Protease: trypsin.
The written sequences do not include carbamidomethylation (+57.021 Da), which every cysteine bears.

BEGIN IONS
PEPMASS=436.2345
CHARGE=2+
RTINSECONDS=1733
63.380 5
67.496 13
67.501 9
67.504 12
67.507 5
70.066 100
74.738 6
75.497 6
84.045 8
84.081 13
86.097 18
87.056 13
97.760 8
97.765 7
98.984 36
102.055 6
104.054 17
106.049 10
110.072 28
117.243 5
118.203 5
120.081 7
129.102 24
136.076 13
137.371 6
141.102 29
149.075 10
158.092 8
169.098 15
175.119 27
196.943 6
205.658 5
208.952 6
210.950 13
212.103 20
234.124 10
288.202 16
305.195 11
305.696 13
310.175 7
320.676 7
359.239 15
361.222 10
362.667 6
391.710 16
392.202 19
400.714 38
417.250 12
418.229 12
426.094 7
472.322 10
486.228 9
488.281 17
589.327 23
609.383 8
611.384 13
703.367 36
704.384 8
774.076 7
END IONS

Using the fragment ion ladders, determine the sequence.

The precursor ion (m/z 436.2345, charge 2+) has a neutral mass of 870.454 Da.

The y ions, taken from the C-terminus, build up from water plus a proton (19.018):
y1 175.119: +156.101 = R
y2 288.202: +113.083 = L/I
y3 417.250: +129.048 = E
y4 488.281: +71.031 = A
y5 589.327: +101.046 = T
y6 703.367: +114.040 = N
How far from the last y ion to MH+? 168.09 = a mass that would fit A + P

What the steps support is [168.09]NTAELR; they leave the rest open. Any L could be I.

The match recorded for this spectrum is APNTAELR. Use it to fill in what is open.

Gap 168.09 -> AP (168.090)
Whole peptide: calculated 870.456 Da, measured 870.454.

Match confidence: 99%
Peak assignments:
imm P	70.066
imm E-H2O	84.045
imm L/I	86.097
imm N	87.056
imm E	102.055
a2	141.102
y1-NH3	158.092
b2	169.098
y1	175.119
internal PN	212.103
y2	288.202
y7-H2O++	391.710
y7-NH3++	392.202
y7++	400.714
y3	417.250
y4	488.281
y5	589.327
y6	703.367